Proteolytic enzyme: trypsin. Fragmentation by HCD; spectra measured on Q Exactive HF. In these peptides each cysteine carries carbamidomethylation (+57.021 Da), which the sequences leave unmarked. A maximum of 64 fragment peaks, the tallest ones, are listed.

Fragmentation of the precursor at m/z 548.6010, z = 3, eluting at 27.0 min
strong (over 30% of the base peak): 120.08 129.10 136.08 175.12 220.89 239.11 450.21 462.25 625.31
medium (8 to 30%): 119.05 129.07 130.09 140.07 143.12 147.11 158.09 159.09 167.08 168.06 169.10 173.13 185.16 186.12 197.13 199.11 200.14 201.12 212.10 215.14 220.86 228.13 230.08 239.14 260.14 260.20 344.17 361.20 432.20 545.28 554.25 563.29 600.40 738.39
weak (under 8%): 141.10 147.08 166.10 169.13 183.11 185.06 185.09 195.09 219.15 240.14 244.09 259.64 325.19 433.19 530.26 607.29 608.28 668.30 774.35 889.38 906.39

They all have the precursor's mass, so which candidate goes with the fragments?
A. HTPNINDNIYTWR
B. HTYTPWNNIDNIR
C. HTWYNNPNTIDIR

Answer: A, HTPNINDNIYTWR. The matched b and y ions number 9 for A, 2 for B and 2 for C.

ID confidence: 99%
Peak annotations: y(1) 175.12, y(2) 361.20, y(3) 462.25, y(4) 625.31, y(5) 738.39, b(2) 239.11, b(4) 450.21, b(5) 563.29, b(8) 906.39, y(1)-NH3 158.09, y(2)-NH3 344.17, y(4)-H2O 607.29, y(4)-NH3 608.28, b(4)-H2O 432.20, b(5)-H2O 545.28, b(7)-H2O 774.35, b(8)-NH3 889.38, int TP 199.11, int NI-CO 200.14, int PN 212.10, int NI 228.13, int ND 230.08, int PNI 325.19, int PNIND 554.25, int PNINDN 668.30, imm. Y 136.08, imm. W 159.09